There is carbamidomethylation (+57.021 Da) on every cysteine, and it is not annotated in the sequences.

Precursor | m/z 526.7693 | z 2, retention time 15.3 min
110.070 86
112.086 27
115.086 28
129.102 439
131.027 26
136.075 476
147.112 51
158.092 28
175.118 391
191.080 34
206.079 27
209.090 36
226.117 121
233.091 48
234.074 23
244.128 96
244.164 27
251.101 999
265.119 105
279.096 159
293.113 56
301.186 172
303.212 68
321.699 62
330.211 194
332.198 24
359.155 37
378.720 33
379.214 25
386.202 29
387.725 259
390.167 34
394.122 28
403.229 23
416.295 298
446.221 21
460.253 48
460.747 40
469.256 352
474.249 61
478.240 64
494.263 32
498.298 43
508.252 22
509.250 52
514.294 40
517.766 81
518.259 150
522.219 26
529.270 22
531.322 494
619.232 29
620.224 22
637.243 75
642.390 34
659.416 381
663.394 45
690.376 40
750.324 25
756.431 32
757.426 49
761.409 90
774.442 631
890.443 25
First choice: DYDKDLKR [0.99]
Modifications: none
Molecular formula: C45H73N13O16
Calculated mass: 1051.5298 Da
Precursor neutral mass: 1051.524 Da
Order not fixed by the main ion series: none
Ion assignments:
m/z 112.09: Imm-R-NH3
m/z 136.08: Imm-Y
m/z 158.09: y1-NH3
m/z 175.12: y1
m/z 244.13: internal DK
m/z 251.10: a2
m/z 279.10: b2
m/z 303.21: y2
m/z 321.70: y5-NH3++
m/z 330.21: y5++
m/z 359.16: internal DKD
m/z 378.72: y6-H2O++
m/z 379.21: y6-NH3++
m/z 387.73: y6++
m/z 394.12: b3
m/z 416.30: y3
m/z 460.25: y7-H2O++
m/z 460.75: y7-NH3++
m/z 469.26: y7++
m/z 514.29: y4-NH3
m/z 517.77: precursor-H2O++
m/z 518.26: precursor-NH3++
m/z 522.22: b4
m/z 531.32: y4
m/z 619.23: b5-H2O
m/z 637.24: b5
m/z 642.39: y5-NH3
m/z 659.42: y5
m/z 750.32: b6
m/z 756.43: y6-H2O
m/z 774.44: y6

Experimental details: enzyme=trypsin. These are HCD spectra acquired on Orbitrap Exploris 480.